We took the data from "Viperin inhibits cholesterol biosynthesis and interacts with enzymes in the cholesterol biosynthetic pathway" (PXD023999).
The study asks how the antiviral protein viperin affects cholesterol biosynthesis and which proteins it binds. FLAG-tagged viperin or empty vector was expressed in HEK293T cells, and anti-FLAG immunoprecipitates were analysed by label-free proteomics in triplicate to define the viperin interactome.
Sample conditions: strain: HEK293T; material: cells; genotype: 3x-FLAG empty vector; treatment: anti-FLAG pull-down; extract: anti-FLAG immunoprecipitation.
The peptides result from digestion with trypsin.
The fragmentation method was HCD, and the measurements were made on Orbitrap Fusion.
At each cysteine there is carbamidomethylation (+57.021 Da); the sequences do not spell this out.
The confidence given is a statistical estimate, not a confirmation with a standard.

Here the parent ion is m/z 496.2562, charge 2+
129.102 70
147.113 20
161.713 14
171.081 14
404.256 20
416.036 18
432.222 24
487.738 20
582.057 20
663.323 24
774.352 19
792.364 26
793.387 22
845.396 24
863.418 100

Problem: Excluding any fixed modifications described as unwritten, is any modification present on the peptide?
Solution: Modifications to report: none.

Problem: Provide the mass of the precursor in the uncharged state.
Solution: Neutral mass = 2 × (m/z − 1.00728) = 990.498 Da.

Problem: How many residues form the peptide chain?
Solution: 9 amino acid residues.

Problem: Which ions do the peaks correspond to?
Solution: 129.102: y1-H2O, 147.113: y1, 404.256: y3, 487.738: prec-NH3(2+), 663.323: y6, 774.352: y7-H2O, 792.364: y7, 845.396: b8, 863.418: y8

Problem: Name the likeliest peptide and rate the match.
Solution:
  KAESGDKEK 0.99

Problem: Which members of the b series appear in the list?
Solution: b8.